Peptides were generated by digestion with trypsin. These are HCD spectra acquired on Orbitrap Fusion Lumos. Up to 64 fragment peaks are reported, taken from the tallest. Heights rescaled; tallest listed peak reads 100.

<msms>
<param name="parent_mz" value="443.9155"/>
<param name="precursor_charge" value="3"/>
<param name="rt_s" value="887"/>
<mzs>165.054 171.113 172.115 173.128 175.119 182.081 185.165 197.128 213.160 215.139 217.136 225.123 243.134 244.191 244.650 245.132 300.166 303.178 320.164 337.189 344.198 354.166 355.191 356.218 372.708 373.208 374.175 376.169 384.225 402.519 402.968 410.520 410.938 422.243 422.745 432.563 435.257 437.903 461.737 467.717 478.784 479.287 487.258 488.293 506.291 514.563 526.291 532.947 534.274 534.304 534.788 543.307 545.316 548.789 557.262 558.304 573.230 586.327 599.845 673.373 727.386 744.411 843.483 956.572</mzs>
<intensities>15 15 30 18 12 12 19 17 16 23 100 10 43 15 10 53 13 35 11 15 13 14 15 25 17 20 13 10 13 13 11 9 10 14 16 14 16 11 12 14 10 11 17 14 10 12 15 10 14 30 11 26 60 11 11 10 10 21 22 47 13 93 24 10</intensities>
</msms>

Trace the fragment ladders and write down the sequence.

From precursor m/z 443.9155 and charge 3+, the neutral mass comes to 1328.725 Da.

y ladder as read from the C-terminus, with water plus a proton (19.018) as the base:
y1 175.119: +156.101 = R
y2 303.178: +128.059 = Q
y ion 545.316: +242.138 = tentatively E + L/I, or K + N, order unknown
y ion 673.373: +128.057 = Q
y ion 744.411: +71.038 = A
y ion 843.483: +99.072 = V
y ion 956.572: +113.089 = L/I
Beyond the last y ion, up to the whole peptide (MH+): 373.16 = a gap, not read here

The b-ion series, read from the N-terminus, with a start of 1.007 (one proton):
b2 245.132: +244.125 = tentatively F + P, or L/I + M, order unknown
b3 374.175: +129.043 = E
b4 487.258: +113.083 = L/I
b5 586.327: +99.069 = V

The steps fix <244.125>ELVAQ<242.138>QR, where a mass stands for residues that they leave open. Read L as L or I.

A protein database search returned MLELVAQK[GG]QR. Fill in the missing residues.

244.125: ML, 244.125 by calculation
242.138: K[GG], 242.138 by calculation
The peptide's calculated mass is 1328.723 Da.

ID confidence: 99%
Interpreted peaks:
mz,ion
217.136,a2
744.411,y5
545.316,y3
245.132,b2
673.373,y4
243.134,int. LE
303.178,y2
534.304,y8-H2O++
543.307,y8++
356.218,int. LEL
843.483,y6
215.139,int. LE-CO
599.845,y9++
586.327,b5
185.165,int. LV-CO
372.708,y5++
487.258,b4
213.160,int. LV
422.745,y6++ iso1
171.113,int. VA
337.189,y4++
422.243,y6++
374.175,b3
727.386,y5-NH3
175.119,y1
534.788,y8-NH3++
479.287,y7++ iso1
956.572,y7
225.123,int. LE-H2O
478.784,y7++